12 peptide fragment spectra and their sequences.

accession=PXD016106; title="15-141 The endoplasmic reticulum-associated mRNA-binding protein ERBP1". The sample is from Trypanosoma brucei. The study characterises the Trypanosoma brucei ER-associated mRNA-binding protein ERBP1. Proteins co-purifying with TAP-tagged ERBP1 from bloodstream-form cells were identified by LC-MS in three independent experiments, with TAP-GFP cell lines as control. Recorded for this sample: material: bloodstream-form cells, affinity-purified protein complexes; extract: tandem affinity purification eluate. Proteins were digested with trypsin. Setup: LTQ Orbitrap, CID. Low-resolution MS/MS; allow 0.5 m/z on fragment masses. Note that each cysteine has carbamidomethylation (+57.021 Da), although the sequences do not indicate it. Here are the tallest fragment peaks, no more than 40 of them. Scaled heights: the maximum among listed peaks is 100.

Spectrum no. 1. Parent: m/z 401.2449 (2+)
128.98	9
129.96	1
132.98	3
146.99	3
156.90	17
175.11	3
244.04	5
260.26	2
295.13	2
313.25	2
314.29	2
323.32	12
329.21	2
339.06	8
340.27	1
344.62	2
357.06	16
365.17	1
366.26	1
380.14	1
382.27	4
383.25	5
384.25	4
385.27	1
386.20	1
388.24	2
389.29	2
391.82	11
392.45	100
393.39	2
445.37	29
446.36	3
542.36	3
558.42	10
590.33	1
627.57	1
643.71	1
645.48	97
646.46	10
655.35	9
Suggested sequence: GVSLGQIK
Probability correct: 99%
Matched peaks: {"y1": 146.99, "y2": 260.26, "y3": 388.24, "y4": 445.37, "y5": 558.42, "y6": 645.48, "y6++": 323.32, "b2": 156.90, "b3": 244.04, "b4": 357.06, "b6": 542.36, "b7": 655.35, "b4-H2O": 339.06, "a4": 329.21, "a2 or y1-H2O": 128.98, "precursor-H2O++": 392.45, "y4 iso1": 446.36, "y6 iso1": 646.46}

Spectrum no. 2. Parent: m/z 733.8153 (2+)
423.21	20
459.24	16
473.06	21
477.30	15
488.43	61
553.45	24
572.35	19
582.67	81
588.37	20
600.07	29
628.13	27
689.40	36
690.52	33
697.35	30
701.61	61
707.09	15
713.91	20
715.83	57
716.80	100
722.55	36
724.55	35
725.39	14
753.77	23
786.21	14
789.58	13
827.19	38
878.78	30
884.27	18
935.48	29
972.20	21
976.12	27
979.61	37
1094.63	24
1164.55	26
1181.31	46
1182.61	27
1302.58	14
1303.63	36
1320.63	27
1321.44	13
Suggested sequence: DGLSDTGNTEESNK
Probability correct: 99%
Matched peaks: {"y4": 477.30, "y8": 878.78, "y9": 979.61, "y10": 1094.63, "y11": 1181.31, "b5": 488.43, "b13": 1320.63, "y4-H2O": 459.24, "y5-H2O": 588.37, "y11-NH3": 1164.55, "b13-H2O": 1302.58, "precursor-H2O++": 724.55, "b13 iso1": 1321.44}

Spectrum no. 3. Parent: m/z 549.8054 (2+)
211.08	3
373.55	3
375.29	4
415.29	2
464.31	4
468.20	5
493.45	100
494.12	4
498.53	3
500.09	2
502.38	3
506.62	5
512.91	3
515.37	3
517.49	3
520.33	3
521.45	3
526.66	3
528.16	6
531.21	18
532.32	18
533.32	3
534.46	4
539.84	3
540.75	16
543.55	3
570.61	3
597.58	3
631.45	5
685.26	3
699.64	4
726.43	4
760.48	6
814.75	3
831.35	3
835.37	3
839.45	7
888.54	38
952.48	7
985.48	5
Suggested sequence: LPGAEEEILK
Probability correct: 99%
Matched peaks: {"y4": 502.38, "y5": 631.45, "y6": 760.48, "y8": 888.54, "y9": 985.48, "y9++": 493.45, "b2": 211.08, "b5": 468.20, "b7": 726.43, "b8": 839.45, "b9": 952.48, "precursor-H2O++": 540.75}

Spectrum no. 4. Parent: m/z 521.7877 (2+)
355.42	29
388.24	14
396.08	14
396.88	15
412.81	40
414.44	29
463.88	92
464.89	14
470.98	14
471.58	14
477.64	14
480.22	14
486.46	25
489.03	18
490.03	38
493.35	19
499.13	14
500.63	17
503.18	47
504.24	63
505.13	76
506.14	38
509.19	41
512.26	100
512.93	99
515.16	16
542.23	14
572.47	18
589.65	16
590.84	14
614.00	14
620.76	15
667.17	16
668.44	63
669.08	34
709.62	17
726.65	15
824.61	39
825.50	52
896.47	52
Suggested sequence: AFDHALAVAK
Probability correct: 99%
Matched peaks: {"y4": 388.24, "y6": 572.47, "y7": 709.62, "y7++": 355.42, "y8": 824.61, "y8++": 412.81, "y9++": 486.46, "b5": 542.23, "b8": 825.50, "b9": 896.47, "precursor-H2O++": 512.93}

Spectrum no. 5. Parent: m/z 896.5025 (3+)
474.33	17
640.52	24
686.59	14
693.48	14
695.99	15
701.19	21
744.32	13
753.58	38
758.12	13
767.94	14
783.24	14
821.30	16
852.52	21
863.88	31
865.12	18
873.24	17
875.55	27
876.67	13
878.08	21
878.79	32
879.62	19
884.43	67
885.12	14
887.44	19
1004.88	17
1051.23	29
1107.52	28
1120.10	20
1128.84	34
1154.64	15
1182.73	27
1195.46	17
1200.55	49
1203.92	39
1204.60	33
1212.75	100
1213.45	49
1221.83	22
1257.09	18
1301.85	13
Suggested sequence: LLPPRQDVAVSLTDPAAADAVLWLR
Probability correct: 90%
Matched peaks: {"y3": 474.33, "y5": 686.59, "y17++": 885.12, "y23+++": 821.30, "b13++": 695.99, "b14++": 753.58, "b17++": 873.24, "b21++": 1051.23, "b22++": 1107.52, "b23++": 1200.55, "b24++": 1257.09, "y12-H2O++": 640.52, "b17-H2O++": 863.88, "y11 or y22++": 1182.73}

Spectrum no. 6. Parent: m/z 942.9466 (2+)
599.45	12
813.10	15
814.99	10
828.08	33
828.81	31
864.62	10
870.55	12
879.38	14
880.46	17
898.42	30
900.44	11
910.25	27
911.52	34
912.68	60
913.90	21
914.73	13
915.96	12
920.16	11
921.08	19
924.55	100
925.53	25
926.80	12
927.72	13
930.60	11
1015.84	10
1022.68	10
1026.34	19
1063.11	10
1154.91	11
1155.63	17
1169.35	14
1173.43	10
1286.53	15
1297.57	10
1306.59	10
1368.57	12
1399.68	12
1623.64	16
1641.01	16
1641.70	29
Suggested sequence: ADDLALIM[Oxidation]YTSGTTGDPK
Probability correct: 90%
Matched peaks: {"y10": 1026.34, "y11": 1173.43, "y12": 1286.53, "y13": 1399.68, "b13": 1368.57, "b16": 1641.70, "y17-H2O++": 898.42, "b16-H2O": 1623.64}

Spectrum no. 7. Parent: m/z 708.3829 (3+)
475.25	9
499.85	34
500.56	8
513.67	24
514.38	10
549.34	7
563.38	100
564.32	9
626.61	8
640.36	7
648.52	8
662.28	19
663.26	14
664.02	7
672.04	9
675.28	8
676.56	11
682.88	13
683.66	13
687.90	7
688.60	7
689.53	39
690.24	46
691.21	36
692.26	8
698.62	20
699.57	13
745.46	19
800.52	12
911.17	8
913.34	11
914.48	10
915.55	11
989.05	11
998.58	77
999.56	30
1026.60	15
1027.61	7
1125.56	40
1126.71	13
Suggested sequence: ACAPTLWILVPGVGAQGGDLK
Probability correct: 90%
Matched peaks: {"y7": 688.60, "y8": 745.46, "y11": 998.58, "y11++": 499.85, "y12++": 549.34, "y14++": 662.28, "y18++": 911.17, "b7": 800.52, "b8": 913.34, "b10": 1125.56, "b10++": 563.38, "b12++": 640.36, "b13++": 690.24, "b20++": 989.05, "b9 or y20++": 1026.60, "y11 iso1": 999.56, "b10 iso1": 1126.71}

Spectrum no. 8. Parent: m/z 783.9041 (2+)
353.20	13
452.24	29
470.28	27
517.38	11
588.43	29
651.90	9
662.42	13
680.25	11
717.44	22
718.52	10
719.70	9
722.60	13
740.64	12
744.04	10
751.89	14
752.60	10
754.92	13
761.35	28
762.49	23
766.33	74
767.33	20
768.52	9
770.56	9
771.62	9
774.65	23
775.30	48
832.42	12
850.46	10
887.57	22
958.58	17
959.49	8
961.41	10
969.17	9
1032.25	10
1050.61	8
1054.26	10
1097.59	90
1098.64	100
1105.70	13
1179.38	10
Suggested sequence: FVGGTFAVAEAENVR
Probability correct: 90%
Matched peaks: {"y4": 517.38, "y5": 588.43, "y6": 717.44, "y8": 887.57, "y9": 958.58, "y10": 1105.70, "b9": 850.46, "b11": 1050.61, "b7-H2O": 662.42, "precursor-H2O++": 775.30, "y6 iso1": 718.52, "y9 iso1": 959.49}

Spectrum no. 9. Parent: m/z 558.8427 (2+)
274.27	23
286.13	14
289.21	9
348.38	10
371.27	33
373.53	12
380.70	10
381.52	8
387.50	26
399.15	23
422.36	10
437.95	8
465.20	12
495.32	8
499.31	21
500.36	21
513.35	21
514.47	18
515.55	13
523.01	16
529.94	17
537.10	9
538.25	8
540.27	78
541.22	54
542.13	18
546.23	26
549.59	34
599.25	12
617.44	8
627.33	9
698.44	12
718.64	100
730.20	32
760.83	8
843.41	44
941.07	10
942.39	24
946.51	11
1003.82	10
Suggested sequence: IGDIFALLVR
Probability correct: 99%
Matched peaks: {"y2": 274.27, "y4": 500.36, "y6": 718.64, "y8": 946.51, "b3": 286.13, "b4": 399.15, "b5": 546.23, "b6": 617.44, "b7": 730.20, "b8": 843.41, "b9": 942.39, "b6-H2O": 599.25, "a4": 371.27, "precursor-H2O++": 549.59}

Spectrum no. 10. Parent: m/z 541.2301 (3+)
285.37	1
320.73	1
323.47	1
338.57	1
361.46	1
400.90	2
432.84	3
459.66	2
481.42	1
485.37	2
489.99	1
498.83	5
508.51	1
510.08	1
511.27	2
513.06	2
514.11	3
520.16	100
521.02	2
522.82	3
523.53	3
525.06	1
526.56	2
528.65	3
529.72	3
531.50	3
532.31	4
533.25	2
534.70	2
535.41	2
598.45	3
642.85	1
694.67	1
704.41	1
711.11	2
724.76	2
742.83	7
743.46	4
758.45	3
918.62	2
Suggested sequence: HGKYM[Oxidation]ACCLM[Oxidation]YR
Probability correct: 90%
Matched peaks: {"y4": 598.45, "y5": 758.45, "y11++": 742.83, "b7++": 432.84, "precursor-H2O+++": 535.41}

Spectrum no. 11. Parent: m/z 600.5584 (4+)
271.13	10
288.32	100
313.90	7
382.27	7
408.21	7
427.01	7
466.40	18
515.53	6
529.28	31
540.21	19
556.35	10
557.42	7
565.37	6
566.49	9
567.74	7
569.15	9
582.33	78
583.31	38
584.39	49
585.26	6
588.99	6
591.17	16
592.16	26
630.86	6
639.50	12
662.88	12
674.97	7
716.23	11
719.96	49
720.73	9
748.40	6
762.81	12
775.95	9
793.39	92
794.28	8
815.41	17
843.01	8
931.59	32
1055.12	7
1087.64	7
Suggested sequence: IELECAVPDLGDLKDLEDAKR
Probability correct: 90%
Matched peaks: {"y9": 1087.64, "y14++": 793.39, "y14+++": 529.28, "y19+++": 719.96, "y20+++": 762.81, "b6": 716.23, "b7": 815.41}

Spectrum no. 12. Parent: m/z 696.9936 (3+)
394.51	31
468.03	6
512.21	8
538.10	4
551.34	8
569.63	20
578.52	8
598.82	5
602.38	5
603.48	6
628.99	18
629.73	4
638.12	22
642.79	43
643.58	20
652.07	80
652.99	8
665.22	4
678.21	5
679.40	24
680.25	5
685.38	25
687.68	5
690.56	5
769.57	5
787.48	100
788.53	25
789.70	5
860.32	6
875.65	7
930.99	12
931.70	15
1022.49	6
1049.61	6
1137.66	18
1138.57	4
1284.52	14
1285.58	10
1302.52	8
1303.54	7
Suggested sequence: EVAAGHTNIM[Oxidation]DFPSADEIR
Probability correct: 90%
Matched peaks: {"y5": 603.48, "y6": 690.56, "y7": 787.48, "y7++": 394.51, "y8++": 468.03, "y9": 1049.61, "y10++": 598.82, "y15++": 860.32, "y17++": 930.99, "b11++": 578.52, "b12": 1302.52, "b12++": 652.07, "y7-H2O": 769.57, "b10-H2O": 1022.49, "b11-H2O": 1137.66, "b12-H2O": 1284.52, "b12-H2O++": 642.79, "b10-H2O++ or b10-NH3++": 512.21, "y7 iso1": 788.53, "b12-H2O iso1": 1285.58, "b12 iso1": 1303.54}